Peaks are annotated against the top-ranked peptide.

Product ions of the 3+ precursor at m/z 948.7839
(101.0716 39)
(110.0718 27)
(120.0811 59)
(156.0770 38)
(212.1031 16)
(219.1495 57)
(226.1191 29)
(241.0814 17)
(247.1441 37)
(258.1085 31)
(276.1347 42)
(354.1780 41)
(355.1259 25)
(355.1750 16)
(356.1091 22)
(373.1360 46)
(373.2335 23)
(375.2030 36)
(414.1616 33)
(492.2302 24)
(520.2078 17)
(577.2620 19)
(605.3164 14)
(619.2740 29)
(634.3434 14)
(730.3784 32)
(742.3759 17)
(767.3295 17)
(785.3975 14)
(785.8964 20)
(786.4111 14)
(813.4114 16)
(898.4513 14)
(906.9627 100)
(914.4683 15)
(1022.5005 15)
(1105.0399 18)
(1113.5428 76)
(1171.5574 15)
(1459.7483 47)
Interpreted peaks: 156.0770 [y1], 355.1750 [y3], 492.2302 [y4], 605.3164 [y5], 742.3759 [y6], 813.4114 [y7], 914.4683 [y8], 1459.7483 [y13], 730.3784 [y13 2+], 906.9627 [y16 2+], 1113.5428 [y20 2+], 247.1441 [b2], 375.2030 [b3], 619.2740 [b5], 785.3975 [y14-H2O 2+], 785.8964 [y14-NH3 2+], 898.4513 [y16-NH3 2+], 219.1495 [a2], 212.1031 [int PN], 226.1191 [int PQ], 258.1085 [int QE], 276.1347 [int FQ], 354.1780 [int PQQ], 355.1259 [int QED-H2O], 373.1360 [int QED], 414.1616 [int DPNS], 520.2078 [int FQED], 101.0716 [imm. Q], 110.0718 [imm. H], 120.0811 [imm. F]
Top candidate: VFQEDPNSDPQQPTFSLTAHLHQAH, 99%
Molecular formula: C125H182N36O41
Share of listed intensity explained: 85%
Backbone bonds with an ion: 12 of 24
Species: Homo sapiens
Neutral mass: 2843.330 Da

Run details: Sample species: Homo sapiens. Recorded for this sample: material: formalin-fixed paraffin-embedded tumor tissue; clinical group: diffuse large B-cell lymphoma; mixed: patient tumor and super-SILAC cell line standard; extract: tryptic peptides, strong anion exchange fractionation. Fragmented using HCD.